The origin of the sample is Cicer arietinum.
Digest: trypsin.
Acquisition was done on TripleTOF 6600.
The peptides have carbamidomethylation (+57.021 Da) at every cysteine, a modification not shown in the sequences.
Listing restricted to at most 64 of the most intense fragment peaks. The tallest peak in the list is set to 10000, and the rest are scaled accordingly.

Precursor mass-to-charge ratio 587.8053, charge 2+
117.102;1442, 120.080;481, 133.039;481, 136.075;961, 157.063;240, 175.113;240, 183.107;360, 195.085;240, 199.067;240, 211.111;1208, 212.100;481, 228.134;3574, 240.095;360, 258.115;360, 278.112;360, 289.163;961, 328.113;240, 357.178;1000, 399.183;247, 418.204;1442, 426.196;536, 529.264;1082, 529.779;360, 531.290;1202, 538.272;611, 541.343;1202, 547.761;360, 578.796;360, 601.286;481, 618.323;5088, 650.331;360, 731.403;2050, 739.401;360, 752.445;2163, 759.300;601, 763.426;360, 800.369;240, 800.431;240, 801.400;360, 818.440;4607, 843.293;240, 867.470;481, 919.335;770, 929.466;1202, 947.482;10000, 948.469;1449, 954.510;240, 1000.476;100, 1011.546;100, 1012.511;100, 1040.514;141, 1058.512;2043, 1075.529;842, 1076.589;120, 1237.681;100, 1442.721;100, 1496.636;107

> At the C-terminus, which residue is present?
That is arginine (R).

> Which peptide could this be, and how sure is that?
#1 VQESLSLENR, confident

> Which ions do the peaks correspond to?
- 947.482: y8
- 618.323: y5
- 818.440: y7
- 228.134: b2
- 731.403: y6
- 1058.512: y9-NH3
- 418.204: y3
- 211.111: b2-NH3
- 531.290: y4
- 929.466: y8-H2O
- 529.264: y9-H2O 2+
- 357.178: b3
- 289.163: y2
- 1075.529: y9
- 538.272: y9 2+
- 426.196: b4-H2O
- 601.286: y5-NH3
- 578.796: p-H2O 2+
- 739.401: b7-H2O
- 801.400: y7-NH3
- 800.431: y7-H2O